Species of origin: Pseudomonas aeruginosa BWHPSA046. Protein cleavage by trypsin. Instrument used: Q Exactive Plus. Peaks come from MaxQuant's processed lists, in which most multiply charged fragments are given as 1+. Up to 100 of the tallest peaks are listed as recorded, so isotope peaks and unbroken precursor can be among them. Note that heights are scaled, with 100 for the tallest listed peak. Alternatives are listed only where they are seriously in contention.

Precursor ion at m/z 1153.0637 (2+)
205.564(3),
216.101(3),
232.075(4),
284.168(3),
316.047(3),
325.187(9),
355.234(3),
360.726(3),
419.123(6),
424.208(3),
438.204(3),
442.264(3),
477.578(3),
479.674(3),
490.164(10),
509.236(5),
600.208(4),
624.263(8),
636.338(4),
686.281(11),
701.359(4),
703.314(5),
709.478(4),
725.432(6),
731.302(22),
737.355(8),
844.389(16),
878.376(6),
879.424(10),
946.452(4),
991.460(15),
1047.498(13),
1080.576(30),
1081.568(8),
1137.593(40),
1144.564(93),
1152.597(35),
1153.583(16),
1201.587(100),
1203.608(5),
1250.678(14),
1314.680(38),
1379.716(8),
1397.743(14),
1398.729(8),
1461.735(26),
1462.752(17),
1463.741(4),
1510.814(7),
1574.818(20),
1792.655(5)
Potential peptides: {"AC(+57.02)EEAGLLFLGPPAAAIDAM(+15.99)GSK": "near certain, 99%"}
Modifications: carbamidomethylation on C2 and oxidation on M20 | Calculated mass: 2304.1130 Da | Matched intensity: 68%
Identified fragments:
1201.587 y13
1144.564 y12
1137.593 y13-64
1314.680 y14
1461.735 y15
731.302 b7
1574.818 y16
844.389 b8
991.460 b9
1250.678 y14-64
1397.743 y15-64
1047.498 y11
490.164 b4
879.424 y9
737.355 y7
624.263 y6
419.123 internal C(+57.02)EE
509.236 y5
232.075 b2
600.208 b6-18
355.234 internal AGLL
438.204 y4